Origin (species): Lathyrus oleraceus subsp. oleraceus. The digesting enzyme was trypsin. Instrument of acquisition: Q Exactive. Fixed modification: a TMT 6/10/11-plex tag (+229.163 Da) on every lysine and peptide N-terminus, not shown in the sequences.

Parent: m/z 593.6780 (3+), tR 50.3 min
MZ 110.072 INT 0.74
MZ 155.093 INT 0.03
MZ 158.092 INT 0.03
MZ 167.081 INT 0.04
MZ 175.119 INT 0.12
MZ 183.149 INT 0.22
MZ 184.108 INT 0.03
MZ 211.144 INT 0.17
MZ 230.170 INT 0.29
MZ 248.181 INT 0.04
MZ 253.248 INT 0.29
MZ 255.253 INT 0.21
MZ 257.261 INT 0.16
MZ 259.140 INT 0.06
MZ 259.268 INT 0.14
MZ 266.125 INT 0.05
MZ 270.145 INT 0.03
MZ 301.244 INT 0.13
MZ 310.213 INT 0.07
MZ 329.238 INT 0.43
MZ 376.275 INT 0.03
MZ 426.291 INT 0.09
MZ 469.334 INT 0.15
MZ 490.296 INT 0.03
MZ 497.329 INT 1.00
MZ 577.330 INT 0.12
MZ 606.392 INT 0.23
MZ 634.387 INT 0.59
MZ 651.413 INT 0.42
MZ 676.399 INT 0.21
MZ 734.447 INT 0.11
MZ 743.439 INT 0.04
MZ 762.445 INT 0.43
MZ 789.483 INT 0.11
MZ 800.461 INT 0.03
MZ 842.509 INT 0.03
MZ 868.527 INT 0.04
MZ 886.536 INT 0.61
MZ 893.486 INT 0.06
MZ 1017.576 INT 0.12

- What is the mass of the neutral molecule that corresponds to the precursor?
  The calculation (m/z − 1.00728) × 3 returns 1778.012 Da.

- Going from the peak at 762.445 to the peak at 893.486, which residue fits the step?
  Gap 131.041: methionine (M), residue mass 131.040.

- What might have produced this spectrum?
  VPAHQMPIVSTLTR
Assignment confidence: 0.99

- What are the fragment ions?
  175.119 y(1)
490.296 y(4)
577.330 y(5)
676.399 y(6)
789.483 y(7)
886.536 y(8)
1017.576 y(9)
329.238 b(1)
426.291 b(2)
497.329 b(3)
634.387 b(4)
762.445 b(5)
893.486 b(6)
158.092 y(1)-NH3
259.140 y(2)-NH3
868.527 y(8)-H2O
301.244 a(1)
469.334 a(3)
606.392 a(4)
734.447 a(5)
183.149 PI-CO internal
211.144 PI internal
266.125 HQ internal
310.213 PIV internal
110.072 immonium H
230.170 tag ion